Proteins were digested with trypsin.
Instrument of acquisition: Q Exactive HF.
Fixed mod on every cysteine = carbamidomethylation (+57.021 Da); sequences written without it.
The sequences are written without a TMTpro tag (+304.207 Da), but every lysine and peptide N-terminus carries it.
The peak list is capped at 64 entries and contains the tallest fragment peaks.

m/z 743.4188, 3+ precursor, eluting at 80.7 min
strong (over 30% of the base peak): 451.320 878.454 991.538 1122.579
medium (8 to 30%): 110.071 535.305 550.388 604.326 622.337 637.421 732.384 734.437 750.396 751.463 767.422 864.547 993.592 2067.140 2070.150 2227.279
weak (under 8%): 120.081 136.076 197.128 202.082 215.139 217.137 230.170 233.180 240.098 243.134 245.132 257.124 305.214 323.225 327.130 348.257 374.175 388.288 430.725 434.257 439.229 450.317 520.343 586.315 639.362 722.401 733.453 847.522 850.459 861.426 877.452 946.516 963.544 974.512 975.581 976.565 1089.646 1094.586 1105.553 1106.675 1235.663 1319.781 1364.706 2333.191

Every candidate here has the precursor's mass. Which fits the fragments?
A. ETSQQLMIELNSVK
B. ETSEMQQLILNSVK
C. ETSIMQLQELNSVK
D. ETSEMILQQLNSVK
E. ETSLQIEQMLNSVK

Answer: A, ETSQQLMIELNSVK.

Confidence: firm, 99%
Identified fragments: 202.082: int. NS | 215.139: int. IE-CO | 217.137: int. LM-CO | 243.134: int. IE | 245.132: int. LM | 257.124: int. QQ | 305.214: tag ion | 374.175: int. MIE | 434.257: b1 | 451.320: y1 | 535.305: b2 | 550.388: y2 | 604.326: b3-H2O | 622.337: b3 | 637.421: y3 | 722.401: a4 | 732.384: b4-H2O | 733.453: y4-H2O | 734.437: y4-NH3 | 750.396: b4 | 751.463: y4 | 847.522: y5-NH3 | 850.459: a5 | 861.426: b5-NH3 | 864.547: y5 | 878.454: b5 | 963.544: a6 | 974.512: b6-NH3 | 975.581: y6-H2O | 976.565: y6-NH3 | 991.538: b6 | 993.592: y6 | 1089.646: y7-NH3 | 1094.586: a7 | 1105.553: b7-NH3 | 1106.675: y7 | 1122.579: b7 | 1235.663: b8 | 1364.706: b9